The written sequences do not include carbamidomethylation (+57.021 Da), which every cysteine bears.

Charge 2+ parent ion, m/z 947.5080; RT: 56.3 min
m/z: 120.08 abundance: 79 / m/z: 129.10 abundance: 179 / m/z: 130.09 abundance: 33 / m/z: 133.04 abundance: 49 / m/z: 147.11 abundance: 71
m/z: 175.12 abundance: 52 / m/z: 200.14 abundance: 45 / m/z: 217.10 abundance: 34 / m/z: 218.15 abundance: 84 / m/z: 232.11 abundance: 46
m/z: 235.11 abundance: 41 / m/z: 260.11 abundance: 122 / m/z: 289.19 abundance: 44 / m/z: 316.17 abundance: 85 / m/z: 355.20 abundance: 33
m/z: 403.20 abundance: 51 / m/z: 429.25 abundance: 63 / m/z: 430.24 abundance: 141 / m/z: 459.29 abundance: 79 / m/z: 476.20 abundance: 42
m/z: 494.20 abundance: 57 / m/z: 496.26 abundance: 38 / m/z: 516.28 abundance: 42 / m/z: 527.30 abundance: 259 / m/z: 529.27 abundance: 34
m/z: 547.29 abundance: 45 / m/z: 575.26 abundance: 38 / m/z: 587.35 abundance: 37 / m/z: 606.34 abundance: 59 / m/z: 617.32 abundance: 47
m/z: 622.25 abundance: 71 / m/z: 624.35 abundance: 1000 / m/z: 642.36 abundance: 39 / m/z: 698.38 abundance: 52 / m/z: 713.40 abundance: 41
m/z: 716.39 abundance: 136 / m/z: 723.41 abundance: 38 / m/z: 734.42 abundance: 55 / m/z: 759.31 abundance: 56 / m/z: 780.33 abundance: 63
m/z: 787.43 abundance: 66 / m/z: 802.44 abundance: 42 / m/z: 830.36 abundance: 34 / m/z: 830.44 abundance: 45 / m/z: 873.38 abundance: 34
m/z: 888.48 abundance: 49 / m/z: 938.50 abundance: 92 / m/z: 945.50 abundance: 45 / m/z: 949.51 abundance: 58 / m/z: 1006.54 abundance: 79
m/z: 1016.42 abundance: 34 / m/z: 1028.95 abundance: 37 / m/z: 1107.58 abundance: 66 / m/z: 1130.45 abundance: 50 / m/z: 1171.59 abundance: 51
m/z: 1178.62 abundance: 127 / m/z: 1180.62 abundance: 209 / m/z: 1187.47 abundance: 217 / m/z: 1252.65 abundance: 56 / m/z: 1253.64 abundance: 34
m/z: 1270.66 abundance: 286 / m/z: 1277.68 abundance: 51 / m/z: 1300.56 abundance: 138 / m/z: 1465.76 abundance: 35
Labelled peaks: 147.11 (y1 +K); 430.24 (y3 +PW); 527.30 (y4 +P); 624.35 (y5 +P); 723.41 (y6 +V); 949.51 (y8 +PE); 1006.54 (y9 +G); 1107.58 (y10 +T); 1178.62 (y11 +A); 1277.68 (y12 +V); 1465.76 (y14 +ST); 429.25 (b4); 516.28 (b5 +S); 617.32 (b6 +T); 716.39 (b7 +V); 787.43 (b8 +A); 888.48 (b9 +T); 945.50 (b10 +G); 1171.59 (b12 +PE); 1270.66 (b13 +V); 129.10 (y1-H2O); 130.09 (y1-NH3); 316.17 (y2-NH3); 698.38 (b7-H2O); 1252.65 (b13-H2O); 1253.64 (b13-NH3); 938.50 (parent-H2O^2)
Leading candidate: KTQASTVATGPEVPPPWK (prob. 0.99)
Modified residues: none
Formula: C86H136N22O26
Theoretical neutral mass: 1892.9996 Da
Explained intensity: 59%
Bond coverage: 12 of 17
Protein's organism: Homo sapiens
Measured neutral mass: 1893.001 Da

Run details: Sample species: Homo sapiens. The protease here was trypsin. MS2 fragmentation method: HCD.